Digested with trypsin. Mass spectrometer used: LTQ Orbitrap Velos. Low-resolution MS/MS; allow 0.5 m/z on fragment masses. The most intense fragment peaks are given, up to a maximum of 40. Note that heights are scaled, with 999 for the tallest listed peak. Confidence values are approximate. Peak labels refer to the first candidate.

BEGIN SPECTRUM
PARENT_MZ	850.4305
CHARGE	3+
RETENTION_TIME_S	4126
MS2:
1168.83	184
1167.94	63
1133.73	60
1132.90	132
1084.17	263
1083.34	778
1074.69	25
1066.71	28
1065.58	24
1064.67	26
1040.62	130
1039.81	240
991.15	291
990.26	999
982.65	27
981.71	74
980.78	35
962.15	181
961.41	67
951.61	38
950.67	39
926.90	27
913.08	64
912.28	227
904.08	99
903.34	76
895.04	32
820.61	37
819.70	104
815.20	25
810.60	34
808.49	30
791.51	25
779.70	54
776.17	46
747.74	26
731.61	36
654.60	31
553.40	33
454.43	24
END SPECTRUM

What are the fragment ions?
y6 at 731.61, y9 at 1064.67, y12++ at 747.74, y13++ at 776.17, y16++ at 912.28, y18++ at 990.26, y19++ at 1039.81, y20++ at 1083.34, y21++ at 1132.90, b5-H2O at 454.43, b6-H2O at 553.40, y14++ or b17-H2O++ at 819.70

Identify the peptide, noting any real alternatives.
LTAVSVGVQGSGWGWLGYNKEQGR
Match confidence: 99%

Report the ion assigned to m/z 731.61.
m/z 731.61 is labelled y6, which refers to the last 6 residues (NKEQGR), charge 1+.